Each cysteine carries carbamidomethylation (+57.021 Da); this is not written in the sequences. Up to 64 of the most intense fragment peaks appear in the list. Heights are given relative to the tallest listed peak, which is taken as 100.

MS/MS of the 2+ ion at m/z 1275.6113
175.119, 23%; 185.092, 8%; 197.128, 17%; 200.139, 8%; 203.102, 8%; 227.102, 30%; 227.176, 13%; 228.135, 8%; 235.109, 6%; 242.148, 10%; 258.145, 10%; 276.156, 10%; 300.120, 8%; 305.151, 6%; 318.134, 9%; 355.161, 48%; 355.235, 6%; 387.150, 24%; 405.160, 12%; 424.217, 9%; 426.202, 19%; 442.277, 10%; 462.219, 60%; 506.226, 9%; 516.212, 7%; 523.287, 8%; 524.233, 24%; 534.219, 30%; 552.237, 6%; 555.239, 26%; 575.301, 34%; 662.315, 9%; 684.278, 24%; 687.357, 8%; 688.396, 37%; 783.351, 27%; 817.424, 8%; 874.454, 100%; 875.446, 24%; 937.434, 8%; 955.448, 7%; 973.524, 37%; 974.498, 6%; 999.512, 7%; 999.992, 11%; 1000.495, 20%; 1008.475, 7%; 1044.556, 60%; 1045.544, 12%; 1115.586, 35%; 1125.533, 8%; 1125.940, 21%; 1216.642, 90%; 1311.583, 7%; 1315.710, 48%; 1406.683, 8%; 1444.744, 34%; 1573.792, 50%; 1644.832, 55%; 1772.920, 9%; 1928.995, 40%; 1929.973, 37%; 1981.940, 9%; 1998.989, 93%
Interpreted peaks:
276.156 → y2
462.219 → y4
575.301 → y5
688.396 → y6
817.424 → y7
874.454 → y8
973.524 → y9
1044.556 → y10
1115.586 → y11
1216.642 → y12
1315.710 → y13
1444.744 → y14
1573.792 → y15
1644.832 → y16
1772.920 → y17
1998.989 → y19
999.992 → y19++
203.102 → b2
318.134 → b3
405.160 → b4
552.237 → b5
258.145 → y2-H2O
1981.940 → y19-NH3
185.092 → b2-H2O
300.120 → b3-H2O
387.150 → b4-H2O
534.219 → b5-H2O
524.233 → a5
227.102 → internal-PE
227.176 → internal-LL
228.135 → internal-AVG
235.109 → internal-SF
242.148 → internal-AAV
355.161 → internal-PEQ
426.202 → internal-PEQA
555.239 → internal-PEQAE
684.278 → internal-PEQAEQ[+0.9840]
1000.495 → y19++ 13C
Peptide call: TTDSFPEQAEQ[+0.9840]VTAAVGELLGEEK, 0.99
Modifications: deamidation on Q11 | Theoretical neutral mass: 2549.2021 Da | Precursor mass error: +2.3 ppm | Bonds covered: 19 of 23 | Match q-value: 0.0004 | Taxon: Taeniopygia guttata

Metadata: The sample was sourced from Taeniopygia guttata. Experimental condition: run type: fraction series; extract: RIPA buffer protein extract, SDS-PAGE in-gel tryptic digest. Enzyme: trypsin. Fragmentation: HCD; instrument: Q Exactive.